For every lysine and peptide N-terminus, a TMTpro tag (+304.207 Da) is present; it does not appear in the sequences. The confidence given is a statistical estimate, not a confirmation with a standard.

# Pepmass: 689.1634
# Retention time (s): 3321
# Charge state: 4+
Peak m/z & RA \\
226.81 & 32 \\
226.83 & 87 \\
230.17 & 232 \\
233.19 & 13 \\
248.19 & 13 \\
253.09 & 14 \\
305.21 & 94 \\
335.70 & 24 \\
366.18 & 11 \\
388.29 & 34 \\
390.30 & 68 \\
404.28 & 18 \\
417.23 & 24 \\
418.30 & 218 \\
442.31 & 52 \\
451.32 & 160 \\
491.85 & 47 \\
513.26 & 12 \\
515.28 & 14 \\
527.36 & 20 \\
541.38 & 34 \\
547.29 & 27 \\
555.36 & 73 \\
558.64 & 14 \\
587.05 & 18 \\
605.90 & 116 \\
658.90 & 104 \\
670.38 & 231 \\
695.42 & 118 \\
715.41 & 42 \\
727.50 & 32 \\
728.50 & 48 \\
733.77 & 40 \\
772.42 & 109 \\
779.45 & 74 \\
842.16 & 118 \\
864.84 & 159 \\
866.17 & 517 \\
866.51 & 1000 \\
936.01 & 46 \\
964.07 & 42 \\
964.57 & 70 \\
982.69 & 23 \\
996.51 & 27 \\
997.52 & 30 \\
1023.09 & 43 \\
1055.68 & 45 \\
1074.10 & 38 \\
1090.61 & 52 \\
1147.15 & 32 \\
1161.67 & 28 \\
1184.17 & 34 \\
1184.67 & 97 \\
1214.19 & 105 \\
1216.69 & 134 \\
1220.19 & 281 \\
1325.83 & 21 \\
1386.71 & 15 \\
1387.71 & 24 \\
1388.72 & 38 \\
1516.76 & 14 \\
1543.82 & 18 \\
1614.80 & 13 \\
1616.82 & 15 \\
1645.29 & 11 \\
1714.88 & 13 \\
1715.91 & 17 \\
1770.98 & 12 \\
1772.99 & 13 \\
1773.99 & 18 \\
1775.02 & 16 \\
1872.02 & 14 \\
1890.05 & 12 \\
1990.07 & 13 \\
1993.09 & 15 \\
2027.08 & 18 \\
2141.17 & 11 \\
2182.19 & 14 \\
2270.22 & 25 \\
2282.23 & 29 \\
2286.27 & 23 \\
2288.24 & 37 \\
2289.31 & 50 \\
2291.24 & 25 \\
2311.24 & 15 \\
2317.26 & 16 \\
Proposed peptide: LHDYYKDEVVKK (secure, 99%)
Chemical formula: C103[13C]28H209N21[15N]8O33; Monoisotopic mass: 2752.6270 Da; Explained intensity: 29%; Bond coverage: 11 of 11; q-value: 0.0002; Neutral mass: 2752.624 Da
Assigned peaks:
- y1+, 451.32
- y2++, 442.31
- y3+, 982.69
- y3++, 491.85
- y4++, 541.38
- y5++, 605.90
- y6+, 1325.83
- y9+++, 695.42
- y10+++, 733.77
- y11+++, 779.45
- b1+, 418.30
- b2+, 555.36
- b3+, 670.38
- b3++, 335.70
- b4++, 417.23
- b5+, 996.51
- b7++, 772.42
- b7+++, 515.28
- b10++, 936.01
- b11-NH3+, 2286.27
- a1+, 390.30
- a2+, 527.36
- intact tag, 305.21
- b5+ iso1, 997.52

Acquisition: Peptides were produced with trypsin as the protease. Analysis was carried out on Orbitrap Fusion Lumos.